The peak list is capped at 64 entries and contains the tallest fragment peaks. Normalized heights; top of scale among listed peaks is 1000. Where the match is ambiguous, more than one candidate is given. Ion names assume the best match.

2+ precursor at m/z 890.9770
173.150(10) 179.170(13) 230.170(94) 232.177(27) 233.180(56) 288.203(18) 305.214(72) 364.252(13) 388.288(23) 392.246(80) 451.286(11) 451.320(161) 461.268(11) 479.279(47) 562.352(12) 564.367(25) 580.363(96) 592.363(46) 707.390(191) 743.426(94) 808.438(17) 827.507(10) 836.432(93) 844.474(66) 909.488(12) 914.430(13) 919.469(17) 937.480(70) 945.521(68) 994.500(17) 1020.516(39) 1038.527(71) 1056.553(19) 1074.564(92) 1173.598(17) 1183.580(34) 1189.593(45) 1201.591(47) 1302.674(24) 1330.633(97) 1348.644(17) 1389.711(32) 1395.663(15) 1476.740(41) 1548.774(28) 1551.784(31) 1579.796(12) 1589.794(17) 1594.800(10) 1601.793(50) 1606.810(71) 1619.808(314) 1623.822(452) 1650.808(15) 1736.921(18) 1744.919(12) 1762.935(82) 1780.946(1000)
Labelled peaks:
y1 +K[TMTpro] 451.320
y2 +E 580.363
y3 +Y 743.426
y4 +T 844.474
y5 +T 945.521
y6 +E 1074.564
y7 +D 1189.593
y8 +L 1302.674
y9 +S 1389.711
b1 +[TMTpro]-S 392.246
b2 +S 479.279
b3 +L 592.363
b4 +D 707.390
b5 +E 836.432
b6 +T 937.480
b7 +T 1038.527
b8 +Y 1201.591
b9 +E 1330.633
y2-H2O 562.352
y6-H2O 1056.553
b2-H2O 461.268
b6-H2O 919.469
b7-H2O 1020.516
b8-H2O 1183.580
a1 364.252
a2 451.286
a3 564.367
a5 808.438
a6 909.488
a8 1173.598
precursor 1780.946
whole tag 305.214
Rank 1: [TMTpro]-SSLDETTYEK[TMTpro] (prob. 99%)
Formula: C65[13C]14H127N13[15N]4O28 | Theoretical neutral mass: 1779.9388 Da | Share of listed intensity explained: 65% | Backbone bonds with an ion: 9 of 9 | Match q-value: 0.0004 | Source protein: Frataxin, mitochondrial (FXN, A0A9F2R8Y7) | Organism: Python bivittatus | Measured neutral mass: 1779.939 Da | Order not shown by the fragments: none

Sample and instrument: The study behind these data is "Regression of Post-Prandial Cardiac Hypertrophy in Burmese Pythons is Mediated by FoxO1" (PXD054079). The sample was prepared from Python bivittatus. Conditions of this sample: material: heart ventricle tissue; mixed: pooled feeding timepoints (TMT multiplex). The proteins were cleaved with trypsin. Instrument for these spectra: Q Exactive HF-X. The peak lists were processed by MaxQuant, which moves fragments of known charge to their 1+ m/z.